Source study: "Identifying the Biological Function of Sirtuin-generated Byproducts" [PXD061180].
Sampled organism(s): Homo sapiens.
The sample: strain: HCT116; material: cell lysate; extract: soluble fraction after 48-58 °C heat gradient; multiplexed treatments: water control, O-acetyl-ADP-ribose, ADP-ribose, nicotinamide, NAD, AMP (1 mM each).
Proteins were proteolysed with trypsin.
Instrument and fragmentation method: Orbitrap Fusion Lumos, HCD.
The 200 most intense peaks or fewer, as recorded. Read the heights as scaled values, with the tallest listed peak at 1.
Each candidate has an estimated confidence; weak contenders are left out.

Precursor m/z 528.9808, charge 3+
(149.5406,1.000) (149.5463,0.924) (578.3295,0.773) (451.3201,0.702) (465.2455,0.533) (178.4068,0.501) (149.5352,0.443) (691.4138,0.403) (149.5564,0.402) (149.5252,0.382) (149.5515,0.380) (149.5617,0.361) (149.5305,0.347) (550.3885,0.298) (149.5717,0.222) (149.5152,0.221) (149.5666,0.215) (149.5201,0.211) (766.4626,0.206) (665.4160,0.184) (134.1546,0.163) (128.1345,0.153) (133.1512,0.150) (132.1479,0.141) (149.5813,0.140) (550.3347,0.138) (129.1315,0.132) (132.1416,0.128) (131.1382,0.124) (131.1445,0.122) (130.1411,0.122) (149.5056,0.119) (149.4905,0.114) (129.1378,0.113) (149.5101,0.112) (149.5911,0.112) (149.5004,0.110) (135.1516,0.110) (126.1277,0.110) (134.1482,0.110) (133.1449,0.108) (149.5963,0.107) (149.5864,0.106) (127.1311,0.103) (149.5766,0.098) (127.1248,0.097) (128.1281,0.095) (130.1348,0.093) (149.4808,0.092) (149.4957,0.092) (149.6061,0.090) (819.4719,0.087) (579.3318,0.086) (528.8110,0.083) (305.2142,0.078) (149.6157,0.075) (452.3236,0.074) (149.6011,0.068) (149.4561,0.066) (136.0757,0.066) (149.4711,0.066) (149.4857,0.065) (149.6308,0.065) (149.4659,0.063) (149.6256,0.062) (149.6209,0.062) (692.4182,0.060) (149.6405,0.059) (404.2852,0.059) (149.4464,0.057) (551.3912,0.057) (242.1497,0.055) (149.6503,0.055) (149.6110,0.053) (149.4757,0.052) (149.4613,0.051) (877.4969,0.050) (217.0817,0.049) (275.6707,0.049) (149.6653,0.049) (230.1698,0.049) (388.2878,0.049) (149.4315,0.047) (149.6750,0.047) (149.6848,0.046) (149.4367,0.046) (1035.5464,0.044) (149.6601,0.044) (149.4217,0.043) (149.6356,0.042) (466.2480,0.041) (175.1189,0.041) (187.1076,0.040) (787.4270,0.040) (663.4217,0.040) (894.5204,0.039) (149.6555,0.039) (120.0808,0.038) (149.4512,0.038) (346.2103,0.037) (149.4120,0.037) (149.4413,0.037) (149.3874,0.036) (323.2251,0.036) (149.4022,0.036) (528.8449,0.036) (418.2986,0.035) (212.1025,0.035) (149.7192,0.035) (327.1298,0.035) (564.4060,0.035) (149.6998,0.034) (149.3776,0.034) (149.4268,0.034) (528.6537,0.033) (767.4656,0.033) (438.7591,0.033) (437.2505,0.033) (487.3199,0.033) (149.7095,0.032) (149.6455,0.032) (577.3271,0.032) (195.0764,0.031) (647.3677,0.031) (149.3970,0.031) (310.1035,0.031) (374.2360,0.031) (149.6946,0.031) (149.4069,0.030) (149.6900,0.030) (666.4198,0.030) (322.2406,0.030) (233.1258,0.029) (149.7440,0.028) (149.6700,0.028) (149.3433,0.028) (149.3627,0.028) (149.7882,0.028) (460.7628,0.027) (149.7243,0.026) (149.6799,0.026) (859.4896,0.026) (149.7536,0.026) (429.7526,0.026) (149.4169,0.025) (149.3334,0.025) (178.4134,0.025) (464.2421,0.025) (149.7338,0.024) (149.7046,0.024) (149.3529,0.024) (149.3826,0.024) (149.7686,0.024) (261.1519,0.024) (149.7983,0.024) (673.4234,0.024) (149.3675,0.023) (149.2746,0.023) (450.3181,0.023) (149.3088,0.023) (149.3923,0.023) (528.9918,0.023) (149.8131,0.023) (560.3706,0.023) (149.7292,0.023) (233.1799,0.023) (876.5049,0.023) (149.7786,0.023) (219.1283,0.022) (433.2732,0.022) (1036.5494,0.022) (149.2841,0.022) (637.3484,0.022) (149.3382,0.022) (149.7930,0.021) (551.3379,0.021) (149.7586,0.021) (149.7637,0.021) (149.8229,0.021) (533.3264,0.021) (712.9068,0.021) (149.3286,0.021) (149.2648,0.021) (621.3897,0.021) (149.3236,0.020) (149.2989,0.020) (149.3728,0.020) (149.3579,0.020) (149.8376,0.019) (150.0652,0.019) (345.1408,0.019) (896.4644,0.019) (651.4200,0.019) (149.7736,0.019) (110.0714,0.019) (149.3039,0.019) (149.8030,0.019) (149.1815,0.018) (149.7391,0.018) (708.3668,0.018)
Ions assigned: y1 (451.3201) | y2 (550.3885) | y3 (665.4160) | y4 (766.4626) | y5 (894.5204) | y7+++ (374.2360) | b1 (465.2455) | b2 (578.3295) | b3 (691.4138) | b4 (819.4719) | b6 (1035.5464) | y5-H2O (876.5049) | y5-NH3 (877.4969) | y5-H2O++ (438.7591) | a1 (437.2505) | a2 (550.3347) | a3 (663.4217) | int. QTD-H2O (327.1298) | int. QTD (345.1408) | intact tag (305.2142) | reporter ion (126.1277) | reporter ion (127.1248) | reporter ion (127.1311) | reporter ion (128.1281) | reporter ion (128.1345) | reporter ion (129.1315) | reporter ion (129.1378) | reporter ion (130.1348) | reporter ion (130.1411) | reporter ion (131.1382) | reporter ion (131.1445) | reporter ion (132.1416) | reporter ion (132.1479) | reporter ion (133.1449) | reporter ion (133.1512) | reporter ion (134.1482) | reporter ion (134.1546) | reporter ion (135.1516) | y1 isotope (452.3236) | b1 isotope (466.2480) | a2 isotope (551.3379) | y2 isotope (551.3912) | b2 isotope (579.3318) | y3 isotope (666.4198) | b3 isotope (692.4182) | y4 isotope (767.4656) | b6 isotope (1036.5494)
Ranked matches:
#1 [TMTpro]-C[Carbamidomethyl]ILQTDVK[TMTpro]: 99%
Formula: C57[13C]14H123N13[15N]4O20S | Theoretical neutral mass: 1583.9202 Da | Precursor error: +0.2 ppm | Bond coverage: 7 of 7 | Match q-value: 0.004 | Source protein: Nuclear speckle splicing regulatory protein 1 (NSRP1, Q9H0G5) | Protein positions: 232-239 | Species: Homo sapiens | Observed mass: 1583.921 Da | Order not fixed by the main ion series: none